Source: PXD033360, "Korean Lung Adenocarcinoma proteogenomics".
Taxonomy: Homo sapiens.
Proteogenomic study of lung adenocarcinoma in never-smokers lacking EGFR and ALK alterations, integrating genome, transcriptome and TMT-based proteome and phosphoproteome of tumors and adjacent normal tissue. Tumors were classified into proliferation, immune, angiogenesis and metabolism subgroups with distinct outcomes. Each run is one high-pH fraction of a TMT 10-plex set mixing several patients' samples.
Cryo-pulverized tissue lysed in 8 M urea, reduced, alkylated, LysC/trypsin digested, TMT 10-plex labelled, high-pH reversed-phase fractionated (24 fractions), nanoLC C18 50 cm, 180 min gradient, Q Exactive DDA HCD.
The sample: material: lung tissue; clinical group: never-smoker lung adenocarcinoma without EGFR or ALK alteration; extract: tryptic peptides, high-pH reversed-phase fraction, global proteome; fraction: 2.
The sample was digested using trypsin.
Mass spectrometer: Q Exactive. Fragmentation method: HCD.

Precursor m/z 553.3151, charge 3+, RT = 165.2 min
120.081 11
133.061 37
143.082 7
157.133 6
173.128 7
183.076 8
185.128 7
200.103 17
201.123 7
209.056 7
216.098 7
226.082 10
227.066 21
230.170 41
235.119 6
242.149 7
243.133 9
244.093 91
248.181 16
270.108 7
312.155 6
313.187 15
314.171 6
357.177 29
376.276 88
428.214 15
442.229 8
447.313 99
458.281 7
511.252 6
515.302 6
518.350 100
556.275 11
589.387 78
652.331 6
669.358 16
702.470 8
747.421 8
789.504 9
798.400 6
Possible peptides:
1. DQIAQLEASLAAAK[+229.1629] 0.99
Monoisotopic mass: 1656.9249 Da
Matched intensity: 85%
From protein: Lamin-B1 (LMNB1, P20700)
Taxon: Homo sapiens
Order taken from the database: D1-Q2
Identified fragments:
ion	m/z
y3	518.350
y2	447.313
b2	244.093
y1	376.276
y4	589.387
whole tag	230.170
b3	357.177
b2-NH3	227.066
int AQ	200.103
b6	669.358
b4	428.214
int QIA	313.187
b5	556.275
b2-H2O	226.082
int LE	243.133
y6	789.504
y5	702.470
int AQLE	442.229
int IA	185.128
int SL	201.123
int AA	143.082
a2	216.098
int QI	242.149
int SL-CO	173.128
b6-NH3	652.331
int IA-CO	157.133
int LEA	314.171
b7	798.400